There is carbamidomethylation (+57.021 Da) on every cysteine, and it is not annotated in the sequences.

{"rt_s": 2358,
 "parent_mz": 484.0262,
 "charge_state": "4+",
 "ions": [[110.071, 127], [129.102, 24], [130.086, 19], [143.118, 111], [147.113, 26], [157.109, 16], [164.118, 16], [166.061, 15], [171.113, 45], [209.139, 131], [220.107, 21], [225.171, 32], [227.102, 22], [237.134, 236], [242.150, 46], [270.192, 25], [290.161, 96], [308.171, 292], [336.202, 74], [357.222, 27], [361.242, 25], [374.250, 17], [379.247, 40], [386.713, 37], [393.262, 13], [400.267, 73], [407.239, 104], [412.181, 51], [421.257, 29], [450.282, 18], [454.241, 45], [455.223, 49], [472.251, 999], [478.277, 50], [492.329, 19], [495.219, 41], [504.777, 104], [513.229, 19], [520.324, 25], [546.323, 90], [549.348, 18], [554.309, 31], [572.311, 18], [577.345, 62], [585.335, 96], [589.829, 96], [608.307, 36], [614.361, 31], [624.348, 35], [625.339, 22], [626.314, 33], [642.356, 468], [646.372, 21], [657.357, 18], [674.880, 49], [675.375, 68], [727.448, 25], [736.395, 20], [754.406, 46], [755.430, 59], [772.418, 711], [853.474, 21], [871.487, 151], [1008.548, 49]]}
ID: RISDLGLAVHVPEGQTIK (prob. 99%)
PTMs: none; Formula: C85H145N25O26; Calculated mass: 1932.0793 Da; Error: -1.8 ppm; Intensity explained: 85%; Bonds covered: 13 of 17; Precursor neutral mass: 1932.076 Da
Peak labels: 110.07 (imm H) | 129.10 (y1-H2O) | 130.09 (y1-NH3) | 143.12 (internal-LG-CO) | 147.11 (y1) | 171.11 (internal-LG) | 209.14 (internal-VH-CO) | 227.10 (internal-PE) | 237.13 (internal-VH) | 242.15 (internal-GLA) | 270.19 (b2) | 308.17 (internal-AVH) | 336.20 (internal-VHV) | 357.22 (b3) | 361.24 (y3) | 386.71 (y7++) | 407.24 (internal-AVHV) | 412.18 (internal-PEGQ) | 421.26 (internal-LAVH) | 454.24 (b4-H2O) | 455.22 (b4-NH3) | 472.25 (b4) | 504.78 (y9++) | 513.23 (internal-PEGQT) | 546.32 (y5) | 554.31 (y10++) | 585.34 (b5) | 589.83 (y11++) | 614.36 (a6) | 624.35 (b6-H2O) | 626.31 (internal-PEGQTI) | 642.36 (b6) | 646.37 (y12++) | 657.36 (y6-H2O) | 674.88 (y13++) | 754.41 (y7-H2O) | 772.42 (y7) | 853.47 (y8-H2O) | 871.49 (y8) | 1008.55 (y9)

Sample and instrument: Species: Homo sapiens. Fragmented by HCD.